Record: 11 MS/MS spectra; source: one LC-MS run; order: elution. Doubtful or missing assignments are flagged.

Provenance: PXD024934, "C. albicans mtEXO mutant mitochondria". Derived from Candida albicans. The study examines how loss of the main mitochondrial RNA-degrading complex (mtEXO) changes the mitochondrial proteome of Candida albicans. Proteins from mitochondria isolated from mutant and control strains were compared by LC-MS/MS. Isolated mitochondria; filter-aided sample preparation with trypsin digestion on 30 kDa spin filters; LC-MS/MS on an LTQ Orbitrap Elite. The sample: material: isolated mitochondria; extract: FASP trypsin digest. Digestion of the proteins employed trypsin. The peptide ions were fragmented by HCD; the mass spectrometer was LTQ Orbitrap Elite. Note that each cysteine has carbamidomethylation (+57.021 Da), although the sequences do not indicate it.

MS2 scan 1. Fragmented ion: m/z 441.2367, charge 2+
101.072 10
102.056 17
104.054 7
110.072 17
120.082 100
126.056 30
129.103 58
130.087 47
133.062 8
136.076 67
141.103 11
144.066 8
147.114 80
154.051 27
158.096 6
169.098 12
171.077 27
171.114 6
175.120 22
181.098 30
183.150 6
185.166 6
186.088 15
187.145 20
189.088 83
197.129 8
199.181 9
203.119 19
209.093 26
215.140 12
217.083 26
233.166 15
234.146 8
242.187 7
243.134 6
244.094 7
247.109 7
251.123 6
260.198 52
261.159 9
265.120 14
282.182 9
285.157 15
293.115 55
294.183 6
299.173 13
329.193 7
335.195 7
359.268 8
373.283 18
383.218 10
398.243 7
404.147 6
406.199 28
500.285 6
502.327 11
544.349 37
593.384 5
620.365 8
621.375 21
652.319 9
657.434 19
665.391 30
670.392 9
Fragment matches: 147.114 (y1); 260.198 (y2); 373.283 (y3); 502.327 (y4); 665.391 (y5); 217.083 (b2); 129.103 (y1-H2O); 130.087 (y1-NH3); 242.187 (y2-H2O); 189.088 (a2); 406.199 (int YEL); 102.056 (imm(E)); 136.076 (imm(Y))
ID: SEYELLK (0.70); alternatively SEYEILK (0.30)
Observed mass: 880.459 Da

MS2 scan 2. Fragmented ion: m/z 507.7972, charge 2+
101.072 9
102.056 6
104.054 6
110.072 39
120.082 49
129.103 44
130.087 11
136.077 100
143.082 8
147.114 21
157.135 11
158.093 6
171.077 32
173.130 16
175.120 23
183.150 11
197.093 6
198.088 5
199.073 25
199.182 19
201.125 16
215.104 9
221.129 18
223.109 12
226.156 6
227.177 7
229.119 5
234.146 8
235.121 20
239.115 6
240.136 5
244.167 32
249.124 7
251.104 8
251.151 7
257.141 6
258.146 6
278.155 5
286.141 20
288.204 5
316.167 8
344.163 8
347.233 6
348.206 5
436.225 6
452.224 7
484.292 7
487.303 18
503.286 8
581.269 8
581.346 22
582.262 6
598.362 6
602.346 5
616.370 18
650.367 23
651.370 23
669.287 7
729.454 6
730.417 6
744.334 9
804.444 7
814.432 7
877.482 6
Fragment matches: 147.114 (y1); 244.167 (y2); 503.286 (y5); 616.370 (y6); 729.454 (y7); 286.141 (b3); 129.103 (y1-H2O); 130.087 (y1-NH3); 226.156 (y2-H2O); 598.362 (y6-H2O); 258.146 (a3)
ID: GDLILTGTPK (0.90)
Monoisotopic mass: 1013.5757 Da; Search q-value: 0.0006; Organism: Candida albicans; Observed mass: 1013.580 Da

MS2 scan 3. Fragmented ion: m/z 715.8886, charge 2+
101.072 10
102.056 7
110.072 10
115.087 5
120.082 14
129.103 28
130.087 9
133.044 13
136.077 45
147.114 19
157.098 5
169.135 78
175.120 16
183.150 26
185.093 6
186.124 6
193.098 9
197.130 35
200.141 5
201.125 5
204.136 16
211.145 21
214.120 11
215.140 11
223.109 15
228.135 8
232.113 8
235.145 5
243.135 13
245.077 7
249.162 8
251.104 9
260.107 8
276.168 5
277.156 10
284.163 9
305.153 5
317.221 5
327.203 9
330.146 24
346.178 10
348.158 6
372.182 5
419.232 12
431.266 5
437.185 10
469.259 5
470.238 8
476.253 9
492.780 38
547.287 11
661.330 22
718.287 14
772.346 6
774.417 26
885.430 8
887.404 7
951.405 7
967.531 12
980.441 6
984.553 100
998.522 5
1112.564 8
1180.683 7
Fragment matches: 147.114 (y1); 419.232 (y4); 476.253 (y5); 547.287 (y6); 661.330 (y7); 774.417 (y8); 984.553 (y10); 492.780 (y10++); 1180.683 (y12); 251.104 (b2); 348.158 (b3); 129.103 (y1-H2O); 130.087 (y1-NH3); 967.531 (y10-NH3); 330.146 (b3-H2O); 223.109 (a2); 157.098 (int SP-CO); 169.135 (int PV-CO); 183.150 (int PI-CO); 185.093 (int SP); 197.130 (int PV); 200.141 (int IN-CO); 211.145 (int PI); 228.135 (int IN); 284.163 (int SPV); 136.077 (imm(Y))
ID: YSPVPIINAGNGTK (0.98)
Monoisotopic mass: 1429.7565 Da; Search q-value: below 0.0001; Organism: Candida albicans; Observed mass: 1429.763 Da
Further peaks fit a co-eluting peptide: TRPDGMNIINIGK/2 at m/z 714.89, with 204.136 (y2); 317.221 (y3); 431.266 (y4); 470.238 (b4); 772.346 (b7); 885.430 (b8); 1112.564 (b10)

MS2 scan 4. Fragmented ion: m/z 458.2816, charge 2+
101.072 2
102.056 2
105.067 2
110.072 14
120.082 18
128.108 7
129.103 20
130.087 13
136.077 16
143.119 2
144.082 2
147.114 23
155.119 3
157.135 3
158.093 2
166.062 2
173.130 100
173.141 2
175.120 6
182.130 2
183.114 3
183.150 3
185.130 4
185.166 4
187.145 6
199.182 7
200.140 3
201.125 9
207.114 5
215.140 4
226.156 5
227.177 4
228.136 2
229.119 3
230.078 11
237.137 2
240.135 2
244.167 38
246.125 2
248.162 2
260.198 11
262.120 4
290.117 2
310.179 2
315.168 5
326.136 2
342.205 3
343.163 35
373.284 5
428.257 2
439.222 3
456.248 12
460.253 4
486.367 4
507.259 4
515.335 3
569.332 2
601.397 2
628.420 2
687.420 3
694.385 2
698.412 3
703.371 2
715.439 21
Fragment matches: 147.114 (y1); 260.198 (y2); 373.284 (y3); 486.367 (y4); 601.397 (y5); 228.136 (b2); 315.168 (b3); 129.103 (y1-H2O); 130.087 (y1-NH3); 200.140 (a2)
ID: NISDILIK (0.90)
Monoisotopic mass: 914.5437 Da; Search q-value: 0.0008; Organism: Candida albicans; Observed mass: 914.549 Da

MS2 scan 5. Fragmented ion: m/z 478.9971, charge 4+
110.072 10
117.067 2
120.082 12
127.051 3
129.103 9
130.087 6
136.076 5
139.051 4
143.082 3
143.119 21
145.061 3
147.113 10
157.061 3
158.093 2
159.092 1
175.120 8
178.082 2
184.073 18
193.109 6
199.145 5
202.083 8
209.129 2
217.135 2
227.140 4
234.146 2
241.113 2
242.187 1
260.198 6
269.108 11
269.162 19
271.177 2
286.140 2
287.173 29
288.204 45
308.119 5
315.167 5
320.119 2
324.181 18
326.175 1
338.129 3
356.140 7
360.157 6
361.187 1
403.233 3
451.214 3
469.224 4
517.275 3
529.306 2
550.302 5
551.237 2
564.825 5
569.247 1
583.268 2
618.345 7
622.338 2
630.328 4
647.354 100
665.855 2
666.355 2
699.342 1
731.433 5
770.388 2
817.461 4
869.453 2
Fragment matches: 147.113 (y1); 260.198 (y2); 529.306 (y9++); 564.825 (y10++); 622.338 (y11++); 665.855 (y12++); 269.108 (b2); 356.140 (b3); 469.224 (b4); 583.268 (b5); 129.103 (y1-H2O); 130.087 (y1-NH3); 242.187 (y2-H2O); 338.129 (b3-H2O); 451.214 (b4-H2O); 241.113 (a2); 110.072 (imm(H)); 666.355 (y12++ isotope)
ID: HMSLNSDADRIENAVLK (0.99)
Monoisotopic mass: 1911.9473 Da; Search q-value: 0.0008; Organism: Candida albicans; Observed mass: 1911.959 Da

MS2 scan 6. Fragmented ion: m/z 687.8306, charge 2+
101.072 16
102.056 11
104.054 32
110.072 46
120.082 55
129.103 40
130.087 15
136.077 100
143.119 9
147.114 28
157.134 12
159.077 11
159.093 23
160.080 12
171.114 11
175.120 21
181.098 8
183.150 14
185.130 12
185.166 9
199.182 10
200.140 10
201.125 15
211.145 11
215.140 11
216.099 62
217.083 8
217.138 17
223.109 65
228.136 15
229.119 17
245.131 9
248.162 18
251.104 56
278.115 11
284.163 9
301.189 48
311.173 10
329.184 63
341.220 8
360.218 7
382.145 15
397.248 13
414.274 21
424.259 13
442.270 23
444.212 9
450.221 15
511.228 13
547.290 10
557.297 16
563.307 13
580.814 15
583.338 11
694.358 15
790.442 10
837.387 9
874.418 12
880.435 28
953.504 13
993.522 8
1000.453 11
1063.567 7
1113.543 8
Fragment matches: 147.114 (y1); 547.290 (y5); 694.358 (y6); 880.435 (y7); 993.522 (y8); 251.104 (b2); 382.145 (b3); 129.103 (y1-H2O); 130.087 (y1-NH3); 200.140 (y2-H2O); 201.125 (y2-NH3); 223.109 (a2); 101.072 (imm(Q)); 104.054 (imm(M)); 120.082 (imm(F)); 136.077 (imm(Y)); 159.093 (imm(W))
ID: SYMIWFNQSAK (0.99)
Monoisotopic mass: 1373.6438 Da; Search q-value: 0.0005; Organism: Candida albicans; Observed mass: 1373.647 Da

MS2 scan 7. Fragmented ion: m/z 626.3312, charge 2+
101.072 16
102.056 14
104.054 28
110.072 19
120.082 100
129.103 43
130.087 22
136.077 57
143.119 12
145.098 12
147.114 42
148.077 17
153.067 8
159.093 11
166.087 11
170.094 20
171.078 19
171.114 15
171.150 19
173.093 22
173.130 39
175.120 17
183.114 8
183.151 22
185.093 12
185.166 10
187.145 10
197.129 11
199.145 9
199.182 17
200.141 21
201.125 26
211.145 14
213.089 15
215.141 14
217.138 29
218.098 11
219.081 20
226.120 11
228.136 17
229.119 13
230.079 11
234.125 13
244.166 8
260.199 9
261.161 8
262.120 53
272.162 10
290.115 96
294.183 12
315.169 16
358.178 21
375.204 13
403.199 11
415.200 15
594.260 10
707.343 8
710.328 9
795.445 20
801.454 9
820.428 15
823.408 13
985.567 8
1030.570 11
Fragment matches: 147.114 (y1); 294.183 (y2); 795.445 (y6); 129.103 (y1-H2O); 130.087 (y1-NH3); 217.138 (a2); 101.072 (imm(Q)); 104.054 (imm(M)); 120.082 (imm(F)); 136.077 (imm(Y))
ID: MLPDPQYLFK (0.65); alternatively SLNIIVDSMMK as its M+1 isotope (0.15)
Observed mass: 1250.648 Da

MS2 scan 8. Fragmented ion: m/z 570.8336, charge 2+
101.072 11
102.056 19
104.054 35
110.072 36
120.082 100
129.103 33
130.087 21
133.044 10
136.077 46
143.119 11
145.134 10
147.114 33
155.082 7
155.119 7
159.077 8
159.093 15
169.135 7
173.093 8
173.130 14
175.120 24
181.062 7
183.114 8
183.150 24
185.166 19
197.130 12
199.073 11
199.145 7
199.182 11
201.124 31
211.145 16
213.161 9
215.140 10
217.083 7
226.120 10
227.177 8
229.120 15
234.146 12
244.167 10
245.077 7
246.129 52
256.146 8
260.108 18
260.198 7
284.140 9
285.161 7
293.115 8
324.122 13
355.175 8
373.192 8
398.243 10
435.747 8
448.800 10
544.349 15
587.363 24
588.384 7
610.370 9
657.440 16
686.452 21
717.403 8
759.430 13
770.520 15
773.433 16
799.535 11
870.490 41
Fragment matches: 147.114 (y1); 686.452 (y6); 799.535 (y7); 448.800 (y8++); 245.077 (b2); 129.103 (y1-H2O); 130.087 (y1-NH3); 324.122 (b3-H2O); 102.056 (a1); 217.083 (a2)
ID: EDPLVLDLVK (0.90)
Monoisotopic mass: 1139.6438 Da; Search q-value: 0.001; Organism: Candida albicans; Observed mass: 1139.653 Da

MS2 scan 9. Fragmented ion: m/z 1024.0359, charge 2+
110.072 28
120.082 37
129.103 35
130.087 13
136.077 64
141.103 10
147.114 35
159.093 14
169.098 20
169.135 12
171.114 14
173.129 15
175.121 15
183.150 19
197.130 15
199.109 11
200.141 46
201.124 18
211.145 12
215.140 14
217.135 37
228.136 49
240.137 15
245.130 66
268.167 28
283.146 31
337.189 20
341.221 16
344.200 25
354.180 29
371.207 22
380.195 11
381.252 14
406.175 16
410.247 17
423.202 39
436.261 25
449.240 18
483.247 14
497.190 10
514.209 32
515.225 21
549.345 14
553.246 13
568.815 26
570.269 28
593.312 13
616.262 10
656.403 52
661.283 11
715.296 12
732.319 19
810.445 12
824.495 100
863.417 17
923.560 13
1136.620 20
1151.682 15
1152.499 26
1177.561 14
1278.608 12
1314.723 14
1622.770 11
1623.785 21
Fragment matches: 147.114 (y1); 449.240 (y4); 863.417 (y8); 228.136 (b2); 341.221 (b3); 129.103 (y1-H2O); 130.087 (y1-NH3); 410.247 (b4-H2O); 200.141 (a2)
ID: NILSVELTSNLGEDISQSK (0.90)
Monoisotopic mass: 2046.0481 Da; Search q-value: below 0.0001; Organism: Candida albicans; Observed mass: 2046.057 Da

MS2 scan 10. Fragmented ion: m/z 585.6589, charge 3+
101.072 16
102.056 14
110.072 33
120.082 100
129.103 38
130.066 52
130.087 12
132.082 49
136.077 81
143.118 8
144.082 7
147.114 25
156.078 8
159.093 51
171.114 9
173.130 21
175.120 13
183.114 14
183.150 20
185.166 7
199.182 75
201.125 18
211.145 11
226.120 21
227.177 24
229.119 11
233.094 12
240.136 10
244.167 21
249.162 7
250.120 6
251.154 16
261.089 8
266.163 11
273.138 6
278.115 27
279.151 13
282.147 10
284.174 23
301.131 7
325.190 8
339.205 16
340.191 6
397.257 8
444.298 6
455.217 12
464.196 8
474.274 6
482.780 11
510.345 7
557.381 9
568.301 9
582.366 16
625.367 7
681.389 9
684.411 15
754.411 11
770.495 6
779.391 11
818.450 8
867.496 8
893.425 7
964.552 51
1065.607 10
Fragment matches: 147.114 (y1); 284.174 (y2); 397.257 (y3); 510.345 (y4); 625.367 (y5); 754.411 (y6); 867.496 (y7); 964.552 (y8); 482.780 (y8++); 1065.607 (y9); 227.177 (b2); 129.103 (y1-H2O); 130.087 (y1-NH3); 266.163 (y2-H2O); 474.274 (y8-NH3++); 199.182 (a2); 340.191 (int PLE); 455.217 (int PLED); 464.196 (int YNW); 568.301 (int PLEDL); 681.389 (int PLEDLL); 102.056 (imm(E)); 110.072 (imm(H)); 136.077 (imm(Y)); 159.093 (imm(W))
ID: LIYNWTPLEDLLHK (0.99)
Monoisotopic mass: 1753.9403 Da; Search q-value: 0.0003; Organism: Candida albicans; Observed mass: 1753.955 Da

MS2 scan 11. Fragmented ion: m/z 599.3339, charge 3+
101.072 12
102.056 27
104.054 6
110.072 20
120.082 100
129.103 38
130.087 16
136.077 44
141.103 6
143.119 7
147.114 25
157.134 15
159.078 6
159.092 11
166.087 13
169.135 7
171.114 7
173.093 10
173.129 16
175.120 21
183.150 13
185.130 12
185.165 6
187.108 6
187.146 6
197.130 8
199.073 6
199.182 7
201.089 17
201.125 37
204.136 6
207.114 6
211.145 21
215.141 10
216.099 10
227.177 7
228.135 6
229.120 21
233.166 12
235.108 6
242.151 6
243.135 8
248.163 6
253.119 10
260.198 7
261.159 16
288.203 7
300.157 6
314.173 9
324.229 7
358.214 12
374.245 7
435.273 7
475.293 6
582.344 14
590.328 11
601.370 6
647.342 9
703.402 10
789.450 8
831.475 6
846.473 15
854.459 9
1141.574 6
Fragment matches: 175.120 (y1); 288.203 (y2); 435.273 (y3); 582.344 (y4); 854.459 (y7); 1141.574 (y10); 185.130 (b2); 157.134 (a2); 300.157 (int LAD); 358.214 (int PLF); 374.245 (int LFL); 101.072 (imm(Q)); 120.082 (imm(F))
ID: IAPLFLADTGSQFFLR (0.90)
Monoisotopic mass: 1794.9669 Da; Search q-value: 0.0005; Organism: Candida albicans; Observed mass: 1794.980 Da